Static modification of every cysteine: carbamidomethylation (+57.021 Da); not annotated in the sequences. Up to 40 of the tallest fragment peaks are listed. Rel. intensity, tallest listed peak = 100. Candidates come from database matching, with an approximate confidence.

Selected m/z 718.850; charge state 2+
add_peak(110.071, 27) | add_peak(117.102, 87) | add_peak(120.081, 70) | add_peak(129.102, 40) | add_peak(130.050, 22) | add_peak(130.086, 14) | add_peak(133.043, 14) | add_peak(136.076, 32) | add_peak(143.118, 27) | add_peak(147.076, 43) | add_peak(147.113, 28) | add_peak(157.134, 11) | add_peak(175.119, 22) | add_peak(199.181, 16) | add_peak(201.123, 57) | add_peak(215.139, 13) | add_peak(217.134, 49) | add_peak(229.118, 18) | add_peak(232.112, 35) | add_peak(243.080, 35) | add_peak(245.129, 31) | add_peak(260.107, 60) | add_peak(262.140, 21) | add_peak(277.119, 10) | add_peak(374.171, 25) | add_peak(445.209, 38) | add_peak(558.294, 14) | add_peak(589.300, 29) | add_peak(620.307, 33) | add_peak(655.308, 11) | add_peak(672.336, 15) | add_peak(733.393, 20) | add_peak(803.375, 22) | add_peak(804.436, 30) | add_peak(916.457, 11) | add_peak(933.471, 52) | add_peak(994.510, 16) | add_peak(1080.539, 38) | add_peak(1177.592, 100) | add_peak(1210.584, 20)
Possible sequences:
  VCPFEAINMIDK (99%)
Matched intensity: 67%; Backbone bonds with an ion: 8 of 11; Measured neutral mass: 1435.685 Da
Labelled peaks: immonium F 120.081, y1-H2O 129.102, y1-NH3 130.086, immonium C(cam) 133.043, y1 147.113, int(ID-CO) 201.123, int(PF-CO) 217.134, int(ID) 229.118, a2 232.112, int(PF) 245.129, b2 260.107, y2 262.140, int(FE) 277.119, int(PFE) 374.171, int(PFEA) 445.209, int(PFEAI) 558.294, y10 2+ 589.300, y5 620.307, int(PFEAIN) 672.336, y6 733.393, y7 804.436, y8 933.471, y9 1080.539, y10 1177.592

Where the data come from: Enzyme: trypsin. Fragmentation was carried out by HCD, with Orbitrap Exploris 480 as the instrument.